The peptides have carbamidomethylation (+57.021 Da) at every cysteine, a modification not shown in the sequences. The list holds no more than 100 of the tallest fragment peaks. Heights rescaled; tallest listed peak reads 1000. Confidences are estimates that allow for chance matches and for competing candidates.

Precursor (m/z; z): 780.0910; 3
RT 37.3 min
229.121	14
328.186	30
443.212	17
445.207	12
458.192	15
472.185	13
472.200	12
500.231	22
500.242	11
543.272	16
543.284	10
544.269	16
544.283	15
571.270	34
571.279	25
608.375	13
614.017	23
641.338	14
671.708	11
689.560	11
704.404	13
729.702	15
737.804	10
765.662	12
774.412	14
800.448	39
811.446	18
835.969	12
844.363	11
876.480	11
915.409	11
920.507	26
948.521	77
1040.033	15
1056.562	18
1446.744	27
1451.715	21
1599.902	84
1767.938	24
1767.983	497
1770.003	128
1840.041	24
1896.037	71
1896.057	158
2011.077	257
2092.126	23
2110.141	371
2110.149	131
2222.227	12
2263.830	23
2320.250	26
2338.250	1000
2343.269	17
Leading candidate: DIVDGAPAPIKTGISKDEAEALK
P(correct): 0.90
Calculated monoisotopic mass: 2337.2428 Da; Backbone bonds with an ion: 8 of 22; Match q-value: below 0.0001; From protein: Large ribosomal subunit protein bL12 (rplL, A0A3M7L5P5); Observed mass: 2337.251 Da; Order not shown by the fragments: D1-I2, P9-A21, L22-K23
Assignments:
1599.902,y15
800.448,y15++
835.969,y16++
1767.983,y17
1896.037,y19
948.521,y19++
2011.077,y20
2110.141,y21
229.121,b2
328.186,b3
443.212,b4
500.231,b5
571.270,b6
1040.033,b21++
2092.126,y21-H2O
774.412,precursor-NH3+++
2338.250,precursor
608.375,int PAPIKT

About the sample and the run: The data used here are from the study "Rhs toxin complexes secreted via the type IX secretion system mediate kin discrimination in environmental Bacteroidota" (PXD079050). organism=Chryseobacterium nematophagum. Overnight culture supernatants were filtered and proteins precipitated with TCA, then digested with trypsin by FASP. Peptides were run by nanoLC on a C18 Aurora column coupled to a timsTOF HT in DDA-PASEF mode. The sample: material: culture supernatant (secreted proteins); genotype: wild type; time: overnight culture; extract: TCA precipitation. Proteins were proteolysed with trypsin. MS used: timsTOF HT.